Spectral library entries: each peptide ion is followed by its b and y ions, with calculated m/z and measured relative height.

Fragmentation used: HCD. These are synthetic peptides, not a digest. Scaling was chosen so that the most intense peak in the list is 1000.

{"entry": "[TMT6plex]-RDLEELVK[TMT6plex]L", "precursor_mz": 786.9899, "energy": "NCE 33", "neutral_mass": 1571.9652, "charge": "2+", "mz": [386.271, 436.737, 489.360, 501.298, 542.814, 588.428, 614.382, 701.512, 721.443, 743.425, 830.555, 872.468, 959.597, 985.552, 1072.682, 1084.620, 1187.708], "intensity": [340, 20, 370, 330, 20, 140, 40, 210, 1000, 280, 240, 180, 50, 60, 190, 130, 240], "annotation": ["b1", "b5^2+", "y2", "b2", "b7^2+", "y3", "b3", "y4", "b8^2+", "b4", "y5", "b5", "y6", "b6", "y7", "b7", "y8"]}

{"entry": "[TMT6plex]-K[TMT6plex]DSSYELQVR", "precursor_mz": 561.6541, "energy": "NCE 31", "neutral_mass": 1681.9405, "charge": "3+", "mz": [175.119, 274.187, 294.218, 351.731, 395.247, 402.246, 438.763, 515.330, 520.295, 584.816, 641.358, 644.373, 705.387, 754.922, 807.436, 894.468, 981.500, 1096.527, 1168.625, 1281.709], "intensity": [330, 30, 60, 1000, 90, 20, 90, 170, 110, 570, 300, 40, 480, 170, 60, 60, 350, 50, 10, 10], "annotation": ["y1", "y2", "b1^2+", "b2^2+", "b3^2+", "y3", "b4^2+", "y4", "b5^2+", "b6^2+", "b7^2+", "y5", "b8^2+", "b9^2+", "y6", "y7", "y8", "y9", "b6", "b7"]}

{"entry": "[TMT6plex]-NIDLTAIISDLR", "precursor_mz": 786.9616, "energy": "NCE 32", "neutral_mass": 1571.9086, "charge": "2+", "mz": [175.119, 288.203, 344.213, 457.297, 572.324, 685.408, 786.456, 787.467, 857.493, 888.515, 970.577, 1001.599, 1083.661, 1116.626, 1229.710, 1285.720], "intensity": [20, 210, 30, 20, 60, 10, 90, 1000, 30, 10, 30, 40, 20, 20, 10, 90], "annotation": ["y1", "y2", "b1", "b2", "b3", "b4", "b5", "y7", "b6", "y8", "b7", "y9", "b8", "y10", "y11", "b10"]}

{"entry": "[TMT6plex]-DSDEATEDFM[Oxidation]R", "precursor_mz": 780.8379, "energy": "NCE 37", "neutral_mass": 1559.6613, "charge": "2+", "mz": [175.119, 345.197, 432.229, 469.223, 547.256, 584.250, 676.299, 747.336, 848.383, 977.426, 1014.420, 1092.453, 1239.521], "intensity": [738, 574, 148, 213, 1000, 33, 524, 459, 229, 213, 16, 951, 115], "annotation": ["y1", "b1", "b2", "y3", "b3", "y4", "b4", "b5", "b6", "b7", "y8", "b8", "b9"]}

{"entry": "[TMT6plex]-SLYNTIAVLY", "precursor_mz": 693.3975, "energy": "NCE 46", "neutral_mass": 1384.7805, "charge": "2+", "mz": [182.081, 295.165, 317.202, 430.286, 593.350, 707.393, 808.440, 921.524, 992.561], "intensity": [70, 40, 200, 520, 650, 1000, 910, 150, 100], "annotation": ["y1", "y2", "b1", "b2", "b3", "b4", "b5", "b6", "b7"]}

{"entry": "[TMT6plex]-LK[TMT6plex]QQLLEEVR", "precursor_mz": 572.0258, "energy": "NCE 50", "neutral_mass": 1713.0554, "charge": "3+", "mz": [175.119, 274.187, 343.254, 350.760, 403.230, 414.789, 478.818, 532.273, 535.360, 591.902, 645.357, 656.424, 700.512, 758.441, 828.571, 956.629, 1014.558], "intensity": [1000, 830, 230, 220, 160, 300, 680, 90, 210, 30, 80, 30, 30, 80, 40, 30, 50], "annotation": ["y1", "y2", "b1", "b2^2+", "y3", "b3^2+", "b4^2+", "y4", "b5^2+", "b6^2+", "y5", "b7^2+", "b2", "y6", "b3", "b4", "y8"]}

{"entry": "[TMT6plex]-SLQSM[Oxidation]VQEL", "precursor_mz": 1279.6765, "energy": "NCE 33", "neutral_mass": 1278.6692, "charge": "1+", "mz": [132.102, 317.202, 389.203, 430.286, 558.345, 645.377, 792.412, 891.481, 1019.539, 1148.582], "intensity": [30, 330, 30, 540, 1000, 760, 480, 310, 210, 230], "annotation": ["y1", "b1", "y3", "b2", "b3", "b4", "b5", "b6", "b7", "b8"]}

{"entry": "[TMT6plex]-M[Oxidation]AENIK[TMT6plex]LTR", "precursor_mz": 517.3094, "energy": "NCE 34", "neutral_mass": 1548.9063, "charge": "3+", "mz": [175.119, 276.167, 373.758, 377.206, 389.251, 430.300, 448.243, 551.843, 577.285, 581.339, 587.361, 637.881, 688.405, 691.328, 746.509, 1173.715], "intensity": [970, 75, 60, 90, 75, 75, 60, 149, 119, 537, 1000, 224, 388, 119, 45, 30], "annotation": ["y1", "y2", "y4^2+", "b1", "y3", "y5^2+", "b2", "y7^2+", "b3", "b6^2+", "y8^2+", "b7^2+", "b8^2+", "b4", "y4", "y8"]}

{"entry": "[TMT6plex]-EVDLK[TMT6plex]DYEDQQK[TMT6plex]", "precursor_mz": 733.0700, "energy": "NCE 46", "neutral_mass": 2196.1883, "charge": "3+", "mz": [359.213, 376.276, 458.281, 504.334, 522.329, 573.308, 579.842, 632.393, 661.374, 686.392, 725.895, 747.420, 783.409, 876.462, 1039.526, 1154.553, 1158.677], "intensity": [760, 380, 180, 180, 20, 1000, 160, 150, 10, 140, 10, 80, 60, 30, 50, 20, 20], "annotation": ["b1", "y1", "b2", "y2", "b5^2+", "b3", "b6^2+", "y3", "b7^2+", "b4", "b8^2+", "y4", "b9^2+", "y5", "y6", "y7", "b6"]}

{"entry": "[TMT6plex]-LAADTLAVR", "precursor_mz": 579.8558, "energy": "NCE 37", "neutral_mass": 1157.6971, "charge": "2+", "mz": [175.119, 274.187, 343.254, 345.224, 414.291, 458.309, 485.328, 559.356, 600.355, 674.383, 701.403, 745.420, 814.487, 816.457, 885.524], "intensity": [1000, 60, 380, 60, 190, 60, 120, 950, 730, 70, 610, 130, 410, 510, 590], "annotation": ["y1", "y2", "b1", "y3", "b2", "y4", "b3", "y5", "b4", "y6", "b5", "y7", "b6", "y8", "b7"]}

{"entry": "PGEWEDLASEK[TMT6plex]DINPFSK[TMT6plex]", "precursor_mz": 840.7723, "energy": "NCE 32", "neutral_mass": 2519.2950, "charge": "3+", "mz": [155.081, 284.124, 354.218, 376.276, 463.308, 470.203, 599.246, 610.376, 703.924, 707.429, 714.273, 736.367, 768.445, 793.880, 811.961, 821.472, 847.480, 850.422, 904.022, 907.444, 934.556, 961.535, 1026.057, 1049.583, 1183.618, 1212.128], "intensity": [154, 461, 77, 346, 269, 154, 192, 154, 231, 1000, 269, 77, 192, 385, 615, 423, 615, 115, 423, 192, 115, 385, 308, 77, 231, 77], "annotation": ["b2", "b3", "y4^2+", "y1", "y2", "b4", "b5", "y3", "y8^2+", "y4", "b6", "b11^2+", "y9^2+", "b12^2+", "y10^2+", "y5", "y11^2+", "b13^2+", "y12^2+", "b14^2+", "y6", "y13^2+", "y14^2+", "y7", "y16^2+", "y17^2+"]}

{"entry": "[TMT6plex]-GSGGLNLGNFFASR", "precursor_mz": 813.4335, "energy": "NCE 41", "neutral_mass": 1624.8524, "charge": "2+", "mz": [175.119, 262.151, 287.192, 333.188, 374.224, 431.245, 480.257, 488.267, 601.351, 627.325, 715.394, 741.368, 798.389, 828.478, 885.499, 911.473, 999.542, 1025.516, 1138.600, 1146.610, 1195.622, 1252.643, 1293.679, 1339.675], "intensity": [610, 130, 230, 130, 160, 140, 140, 520, 400, 120, 1000, 50, 170, 160, 190, 90, 360, 80, 30, 60, 30, 60, 20, 50], "annotation": ["y1", "y2", "b1", "y3", "b2", "b3", "y4", "b4", "b5", "y5", "b6", "y6", "y7", "b7", "b8", "y8", "b9", "y9", "y10", "b10", "y11", "y12", "b11", "y13"]}